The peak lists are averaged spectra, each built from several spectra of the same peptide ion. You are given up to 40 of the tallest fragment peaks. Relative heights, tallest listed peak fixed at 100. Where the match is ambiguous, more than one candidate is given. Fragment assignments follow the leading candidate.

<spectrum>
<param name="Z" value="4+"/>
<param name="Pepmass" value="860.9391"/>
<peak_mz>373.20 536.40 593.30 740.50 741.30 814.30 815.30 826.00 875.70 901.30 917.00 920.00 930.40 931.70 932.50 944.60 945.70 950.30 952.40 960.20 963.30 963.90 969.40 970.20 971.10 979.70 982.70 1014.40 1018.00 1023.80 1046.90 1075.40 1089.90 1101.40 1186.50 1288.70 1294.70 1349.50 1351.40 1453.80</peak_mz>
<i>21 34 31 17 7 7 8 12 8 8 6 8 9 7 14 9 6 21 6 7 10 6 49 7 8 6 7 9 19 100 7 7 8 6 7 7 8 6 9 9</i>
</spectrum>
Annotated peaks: {"373.20": "y3", "536.40": "y4", "593.30": "y5", "740.50": "y6", "1186.50": "y10", "1349.50": "y11", "826.00": "b15++", "875.70": "b16++", "1294.70": "b23++", "1351.40": "b24++", "901.30": "b24+++", "950.30": "b25+++", "969.40": "b26+++", "1023.80": "b27+++"}
Possible sequences:
1) M(+15.99)HAAPKPNYPVVTLDVLTQYDAFLFGYPTR	good, 90%
Molecular formula: C161H238N38O44S
Share of listed intensity explained: 61%
Protein match: P25 protein (obr1, P30821)
Location: 53-82
Species: Schizosaccharomyces pombe
Stretches of unproven order: M1-D15, L17-Q19, D21-F23, P28-R30

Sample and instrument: Taxon: Schizosaccharomyces pombe. How were the ions fragmented? By CID. Fragment masses are of low resolution, good to about 0.5 m/z.